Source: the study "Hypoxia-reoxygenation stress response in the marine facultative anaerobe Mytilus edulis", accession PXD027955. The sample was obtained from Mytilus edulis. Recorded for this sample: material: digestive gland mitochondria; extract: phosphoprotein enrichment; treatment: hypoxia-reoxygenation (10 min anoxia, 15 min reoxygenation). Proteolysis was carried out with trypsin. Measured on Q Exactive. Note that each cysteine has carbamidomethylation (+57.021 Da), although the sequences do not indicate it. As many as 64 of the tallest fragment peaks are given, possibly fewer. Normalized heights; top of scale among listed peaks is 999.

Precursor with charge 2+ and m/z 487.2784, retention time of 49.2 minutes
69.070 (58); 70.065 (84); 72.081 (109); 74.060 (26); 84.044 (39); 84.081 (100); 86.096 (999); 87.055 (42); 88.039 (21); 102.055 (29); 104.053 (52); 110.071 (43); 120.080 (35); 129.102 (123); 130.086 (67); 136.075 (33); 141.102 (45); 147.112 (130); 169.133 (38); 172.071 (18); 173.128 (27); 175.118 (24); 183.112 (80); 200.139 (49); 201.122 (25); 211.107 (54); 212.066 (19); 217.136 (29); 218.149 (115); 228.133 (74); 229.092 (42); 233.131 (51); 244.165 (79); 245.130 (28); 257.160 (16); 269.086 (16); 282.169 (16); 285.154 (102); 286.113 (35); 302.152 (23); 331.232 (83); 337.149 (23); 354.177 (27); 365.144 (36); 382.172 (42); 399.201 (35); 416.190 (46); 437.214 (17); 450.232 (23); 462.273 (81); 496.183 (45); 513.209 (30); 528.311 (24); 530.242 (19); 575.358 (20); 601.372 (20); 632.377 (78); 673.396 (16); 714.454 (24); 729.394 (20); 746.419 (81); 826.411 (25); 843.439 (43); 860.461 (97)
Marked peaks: 147.112 -> y1 +K; 218.149 -> y2 +A; 331.232 -> y3 +I; 462.273 -> y4 +M; 575.358 -> y5 +L; 632.377 -> y6 +G; 746.419 -> y7 +N; 860.461 -> y8 +N; 228.133 -> b2 +IN; 399.201 -> b4 +NG; 129.102 -> y1-H2O; 130.086 -> y1-NH3; 201.122 -> y2-NH3; 729.394 -> y7-NH3; 843.439 -> y8-NH3; 211.107 -> b2-NH3; 382.172 -> b4-NH3; 200.139 -> a2; 172.071 -> NG internal; 217.136 -> LM-CO internal; 229.092 -> NN internal; 245.130 -> LM internal; 285.154 -> NGL internal; 286.113 -> NNG internal; 302.152 -> GLM internal; 84.081 -> imm. K-NH3; 86.096 -> imm. L/I; 87.055 -> imm. N; 104.053 -> imm. M
Possible peptides: {"INNGLMIAK": "99%"}
PTMs: none
Elemental formula: C42H76N12O12S
Error: -0.4 ppm
Bonds covered: 8 of 8
Protein match: Pyruvate kinase (MEDL_68275, A0A8S3VRA1)
Taxon: Mytilus edulis
Precursor neutral mass: 972.542 Da
Residues the ladder does not order: none